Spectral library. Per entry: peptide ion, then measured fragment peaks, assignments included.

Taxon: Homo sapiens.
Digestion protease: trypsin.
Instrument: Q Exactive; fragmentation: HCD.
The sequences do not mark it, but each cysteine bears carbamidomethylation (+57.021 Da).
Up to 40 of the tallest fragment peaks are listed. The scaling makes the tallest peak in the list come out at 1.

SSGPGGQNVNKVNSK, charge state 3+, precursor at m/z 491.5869
[101.071, 0.084] [imm. Q]
[102.055, 0.264]
[110.071, 0.093]
[127.087, 0.493] [int(GP-28)]
[129.066, 0.311]
[129.102, 0.435] [y(1)-18]
[130.086, 0.103] [y(1)-17]
[147.076, 0.552] [a(2)]
[147.112, 0.215] [y(1)]
[155.081, 0.216] [int(GP)]
[157.061, 0.368] [b(2)-18]
[169.060, 0.078]
[175.071, 0.301] [b(2)]
[175.119, 0.135]
[186.087, 0.095] [int(GQ)]
[212.103, 0.079] [int(GPG)]
[214.082, 0.345] [b(3)-18]
[234.145, 0.306] [y(2)]
[331.161, 0.097] [y(3)-17]
[340.161, 0.090] [int(PGGQ)]
[348.188, 0.341] [y(3)]
[414.558, 0.669] [y(12)^3]
[447.255, 0.259] [y(4)]
[454.204, 0.114] [int(PGGQN)]
[459.268, 0.421]
[544.297, 0.177] [y(10)^2]
[564.292, 0.116] [y(11)-17^2]
[572.806, 1.000] [y(11)^2]
[575.350, 0.169] [y(5)]
[612.821, 0.157] [y(12)-17^2]
[621.332, 0.712] [y(12)^2]
[641.329, 0.111] [y(13)-17^2]
[649.843, 0.520] [y(13)^2]
[672.365, 0.090] [y(6)-17]
[689.392, 0.416] [y(6)]
[693.359, 0.096] [y(14)^2]
[788.456, 0.152] [y(7)]
[902.503, 0.221] [y(8)]
[951.500, 0.087]
[1144.604, 0.143] [y(11)]
Reliability: 99%

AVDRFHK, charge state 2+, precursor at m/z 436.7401
[101.108, 0.059] [imm. K]
[110.071, 0.347] [imm. H]
[129.102, 1.000] [y(1)-18]
[130.086, 0.502] [y(1)-17]
[136.087, 0.066]
[143.118, 0.798] [a(2)]
[147.112, 0.458] [y(1)]
[156.077, 0.065]
[171.112, 0.143] [b(2)]
[209.102, 0.067]
[215.114, 0.060]
[266.161, 0.136] [y(2)-18]
[284.171, 0.111] [y(2)]
[285.168, 0.056]
[349.689, 0.677]
[363.687, 0.058] [b(6)^2]
[372.691, 0.134]
[392.215, 0.102] [y(6)-18^2]
[401.221, 0.075] [y(6)^2]
[427.734, 0.375] [precursor-18^2]
[442.240, 0.311] [b(4)]
[528.266, 0.093]
[535.298, 0.083]
[561.313, 0.172] [a(5)]
[574.273, 0.131]
[587.356, 0.061]
[588.363, 0.080]
[589.307, 0.206] [b(5)]
[607.319, 0.134]
[630.335, 0.143]
[655.330, 0.064]
[667.329, 0.066]
[684.354, 0.165] [y(5)-18]
[685.342, 0.172] [y(5)-17]
[698.371, 0.486] [a(6)]
[702.366, 0.500] [y(5)]
[726.365, 0.658] [b(6)]
[743.416, 0.075]
[744.375, 0.600]
[801.432, 0.116] [y(6)]
Reliability: 95%

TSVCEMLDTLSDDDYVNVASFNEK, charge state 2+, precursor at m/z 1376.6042
[133.043, 0.084] [imm. C(cam)]
[270.144, 0.161] [b(3)-18]
[276.155, 0.083] [y(2)]
[290.080, 0.261] [int(CE)]
[373.170, 0.084] [y(3)-17]
[389.148, 0.095] [int(VCE)]
[390.197, 0.298] [y(3)]
[421.120, 0.330] [int(CEM)]
[458.170, 0.079]
[468.208, 0.074]
[534.204, 0.094] [int(CEML)]
[537.265, 0.237] [y(4)]
[549.231, 0.083] [a(5)]
[559.217, 0.152] [b(5)-18]
[577.227, 0.140] [b(5)]
[589.209, 0.098]
[624.297, 0.734] [y(5)]
[649.231, 0.176]
[690.256, 0.198] [b(6)-18]
[695.333, 1.000] [y(6)]
[708.267, 0.149] [b(6)]
[794.403, 0.259] [y(7)]
[803.341, 0.137] [b(7)-18]
[821.349, 0.097] [b(7)]
[891.427, 0.078] [y(8)-17]
[908.446, 0.643] [y(8)]
[918.368, 0.077] [b(8)-18]
[936.377, 0.122] [b(8)]
[1007.512, 0.209] [y(9)]
[1019.412, 0.107] [b(9)-18]
[1037.421, 0.078] [b(9)]
[1170.577, 0.182] [y(10)]
[1285.602, 0.117] [y(11)]
[1400.631, 0.160] [y(12)]
[1515.656, 0.190] [y(13)]
[1602.687, 0.552] [y(14)]
[1715.773, 0.184] [y(15)]
[1816.819, 0.174] [y(16)]
[1931.849, 0.214] [y(17)]
[2044.926, 0.094] [y(18)]
Reliability: 99%

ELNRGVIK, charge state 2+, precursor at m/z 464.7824
[102.055, 0.045] [a(1)]
[129.102, 0.572] [y(1)-18]
[130.086, 0.586] [y(1)-17]
[147.112, 0.840] [y(1)]
[175.119, 0.080]
[197.128, 0.080]
[215.139, 0.246] [a(2)]
[242.186, 0.051] [y(2)-18]
[248.137, 0.062] [b(4)-18^2]
[260.196, 0.261] [y(2)]
[312.184, 0.072]
[321.189, 0.166]
[372.192, 0.064]
[372.694, 0.085]
[375.234, 0.042]
[376.237, 0.051]
[400.260, 0.087] [y(7)^2]
[406.233, 0.049]
[415.238, 0.458]
[416.285, 0.041] [y(4)]
[424.244, 0.257]
[455.776, 0.311] [precursor-18^2]
[495.266, 0.041] [b(4)-18]
[513.277, 0.059] [b(4)]
[540.324, 0.042]
[552.288, 0.167] [b(5)-18]
[560.284, 0.056]
[570.299, 0.138] [b(5)]
[623.361, 0.151]
[641.371, 0.515] [a(6)]
[646.325, 0.057]
[651.356, 0.270] [b(6)-18]
[669.365, 1.000] [b(6)]
[686.429, 0.249] [y(6)]
[736.444, 0.174]
[754.455, 0.585] [a(7)]
[764.439, 0.142] [b(7)-18]
[782.449, 0.703] [b(7)]
[799.485, 0.040]
[800.461, 0.056]
Reliability: 99%

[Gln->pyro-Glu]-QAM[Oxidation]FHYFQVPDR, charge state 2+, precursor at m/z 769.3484
[102.055, 0.084]
[110.071, 0.445] [imm. H]
[120.081, 0.264] [imm. F]
[129.102, 0.236]
[136.075, 0.164] [imm. Y]
[141.102, 0.095]
[147.112, 0.105]
[169.097, 0.121]
[175.119, 0.428] [y(1)]
[201.123, 0.063]
[244.165, 0.071]
[288.203, 0.087]
[303.884, 0.076]
[330.111, 0.217] [b(3)]
[370.171, 0.167] [y(3)-17]
[387.198, 0.470] [y(3)]
[486.265, 0.132] [y(4)]
[522.245, 0.173]
[531.261, 0.219] [y(8)^2]
[550.239, 0.263] [b(5)-64]
[563.331, 0.067]
[586.242, 0.200] [a(5)]
[604.794, 0.071] [y(9)^2]
[614.237, 0.260] [b(5)]
[614.325, 0.172] [y(5)]
[713.303, 0.148] [b(6)-64]
[720.395, 0.303]
[728.838, 0.080]
[737.347, 1.000] [precursor-64^2]
[761.391, 0.726] [y(6)]
[777.297, 0.116] [b(6)]
[860.369, 0.082] [b(7)-64]
[924.367, 0.057] [b(7)]
[924.454, 0.918] [y(7)]
[988.426, 0.111] [b(8)-64]
[1052.425, 0.095] [b(8)]
[1061.514, 0.290] [y(8)]
[1087.499, 0.130] [b(9)-64]
[1151.493, 0.085] [b(9)]
[1208.581, 0.065] [y(9)]
Reliability: 99%

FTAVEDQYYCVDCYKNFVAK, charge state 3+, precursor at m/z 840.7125
[120.081, 0.947] [imm. F]
[129.102, 0.173] [y(1)-18]
[136.075, 0.192] [imm. Y]
[143.118, 0.323] [int(AV-28)]
[147.112, 0.177] [y(1)]
[171.113, 0.178] [int(AV)]
[173.092, 0.123] [int(TA)]
[176.107, 0.657]
[218.150, 0.375] [y(2)]
[221.128, 0.653] [a(2)]
[231.112, 1.000] [b(2)-18]
[244.092, 0.214] [int(DQ)]
[249.123, 0.362] [b(2)]
[302.149, 0.944] [b(3)-18]
[317.218, 0.128] [y(3)]
[320.160, 0.240] [b(3)]
[355.124, 0.182] [int(EDQ-18)]
[373.135, 0.205] [int(EDQ)]
[391.233, 0.160]
[407.155, 0.120] [int(DQY)]
[518.186, 0.102]
[536.197, 0.124] [int(EDQY)]
[578.328, 0.196] [y(5)]
[702.323, 0.129] [y(11)^2]
[706.422, 0.145] [y(6)]
[783.855, 0.245] [y(12)^2]
[865.387, 0.245] [y(13)^2]
[920.906, 0.184] [y(14)-17^2]
[929.415, 0.110] [y(14)^2]
[986.929, 0.226] [y(15)^2]
[1029.516, 0.240] [y(8)]
[1042.945, 0.142] [y(16)-17^2]
[1051.450, 0.321] [y(16)^2]
[1100.983, 0.130] [y(17)^2]
[1136.504, 0.159] [y(18)^2]
[1144.542, 0.457] [y(9)]
[1243.612, 0.224] [y(10)]
[1403.643, 0.439] [y(11)]
[1566.705, 0.336] [y(12)]
[1729.771, 0.117] [y(13)]
Reliability: 99%